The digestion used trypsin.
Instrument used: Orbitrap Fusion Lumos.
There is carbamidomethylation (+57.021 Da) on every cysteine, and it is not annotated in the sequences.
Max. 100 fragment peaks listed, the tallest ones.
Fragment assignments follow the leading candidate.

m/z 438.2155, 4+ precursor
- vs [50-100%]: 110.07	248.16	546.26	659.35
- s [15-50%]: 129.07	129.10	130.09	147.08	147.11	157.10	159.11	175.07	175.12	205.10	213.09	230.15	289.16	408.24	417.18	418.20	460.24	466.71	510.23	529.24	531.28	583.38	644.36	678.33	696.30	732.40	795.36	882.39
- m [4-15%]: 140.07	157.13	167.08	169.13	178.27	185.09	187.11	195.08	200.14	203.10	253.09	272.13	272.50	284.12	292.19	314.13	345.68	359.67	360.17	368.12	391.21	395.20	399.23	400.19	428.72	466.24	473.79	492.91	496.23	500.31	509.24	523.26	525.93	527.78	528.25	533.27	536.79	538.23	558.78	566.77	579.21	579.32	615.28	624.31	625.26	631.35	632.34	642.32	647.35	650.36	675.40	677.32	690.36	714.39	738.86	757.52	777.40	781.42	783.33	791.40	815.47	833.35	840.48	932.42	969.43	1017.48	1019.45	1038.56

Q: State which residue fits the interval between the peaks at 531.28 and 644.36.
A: Subtraction gives 113.08, which matches the residue mass of leucine or isoleucine (L/I) (113.08).

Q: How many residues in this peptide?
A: Its length is 17 residues.

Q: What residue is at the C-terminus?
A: That is lysine (K).

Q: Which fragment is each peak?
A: {"248.16": "y2", "110.07": "Imm-H", "460.24": "y4", "531.28": "y5", "147.08": "a2", "129.10": "y1-H2O", "147.11": "y1", "644.36": "y6", "175.07": "b2", "130.09": "y1-NH3", "230.15": "y2-H2O", "284.12": "internal APD", "525.93": "y15 3+", "969.43": "b10", "492.91": "y14 3+", "738.86": "y14 2+", "391.21": "y7 2+", "781.42": "y7", "368.12": "internal DDH", "314.13": "internal PDT", "1038.56": "y10", "395.20": "internal SAVH"}

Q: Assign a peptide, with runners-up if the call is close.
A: SSVDDHASAVHIAPDTK (firm, 99%)

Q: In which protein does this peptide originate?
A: Oxysterol-binding protein homolog 3 (OSH3, P38713), residues 45 to 61.

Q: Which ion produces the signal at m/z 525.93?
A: The ion at m/z 525.93 is y15 3+, corresponding to the last 15 residues (VDDHASAVHIAPDTK), charge 3+.